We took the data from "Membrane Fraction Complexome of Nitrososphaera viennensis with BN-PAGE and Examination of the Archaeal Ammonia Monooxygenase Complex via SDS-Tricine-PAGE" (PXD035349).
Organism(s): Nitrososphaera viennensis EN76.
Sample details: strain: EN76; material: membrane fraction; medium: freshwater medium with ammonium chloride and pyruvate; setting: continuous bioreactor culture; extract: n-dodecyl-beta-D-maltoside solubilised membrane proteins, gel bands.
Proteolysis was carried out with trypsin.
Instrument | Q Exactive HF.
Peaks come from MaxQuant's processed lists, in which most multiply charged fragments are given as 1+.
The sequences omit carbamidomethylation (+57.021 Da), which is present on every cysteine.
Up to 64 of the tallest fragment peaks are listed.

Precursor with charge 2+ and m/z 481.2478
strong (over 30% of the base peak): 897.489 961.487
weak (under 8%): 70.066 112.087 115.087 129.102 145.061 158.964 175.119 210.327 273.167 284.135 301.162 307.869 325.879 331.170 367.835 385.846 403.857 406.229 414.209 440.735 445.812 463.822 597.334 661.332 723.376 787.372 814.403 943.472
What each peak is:
y1 175.119
y5 661.332
y5^2 331.170
b2 145.061
b3 301.162
b7 787.372
y5-CH4SO 597.334
b3-NH3 284.135
b7-CH4SO 723.376
a3 273.167
parent 961.487
Imm-P 70.066
Imm-R-NH3 112.087
Leading candidate: SGRPLM(+15.99)ER
Probability correct: 0.90
Formula: C38H68N14O13S
Theoretical neutral mass: 960.4811 Da
Mass error: -0.1 ppm
Intensity explained: 42%
Bonds covered: 3 of 7
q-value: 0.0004
Source protein: A-type ATP synthase subunit A (atpA, A0A060HN08)
Location: 284-291
Observed mass: 960.481 Da
Order not fixed by the main ion series: S1-G2, P4-E7